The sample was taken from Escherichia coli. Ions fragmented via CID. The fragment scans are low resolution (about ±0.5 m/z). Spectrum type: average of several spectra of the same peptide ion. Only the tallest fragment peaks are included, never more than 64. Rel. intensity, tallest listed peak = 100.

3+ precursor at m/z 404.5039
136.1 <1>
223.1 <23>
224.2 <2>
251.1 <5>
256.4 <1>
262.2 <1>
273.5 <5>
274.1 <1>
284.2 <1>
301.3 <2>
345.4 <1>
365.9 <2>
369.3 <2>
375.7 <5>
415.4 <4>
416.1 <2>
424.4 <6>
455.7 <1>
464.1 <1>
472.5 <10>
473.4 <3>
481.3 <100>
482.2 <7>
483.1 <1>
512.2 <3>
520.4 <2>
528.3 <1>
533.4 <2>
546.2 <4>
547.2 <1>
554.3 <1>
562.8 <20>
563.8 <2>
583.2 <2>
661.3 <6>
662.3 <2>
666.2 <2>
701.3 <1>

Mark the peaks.
y7++: 481.3
a2: 223.1
y8++: 562.8
y7-H2O++ or y7-NH3++: 472.5
y6++: 424.4
y5: 661.3
b2: 251.1
y4++: 273.5
y4: 546.2
y5 M+1: 662.3
y4 M+1: 547.2

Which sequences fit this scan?
* SYNWDMMHK: high

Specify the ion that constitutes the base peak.
That peak, m/z 481.3, is y7++: the last 7 residues (NWDMMHK), charge 2+.

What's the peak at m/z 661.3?
m/z: 661.3 | Ion: y5 | Description: the last 5 residues (DMMHK), charge 1+

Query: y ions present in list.
y4, y5, y6, y7 and y8.

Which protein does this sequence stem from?
Ribonucleotide monophosphatase NagD (nagD, P0AF24), residues 121 to 129.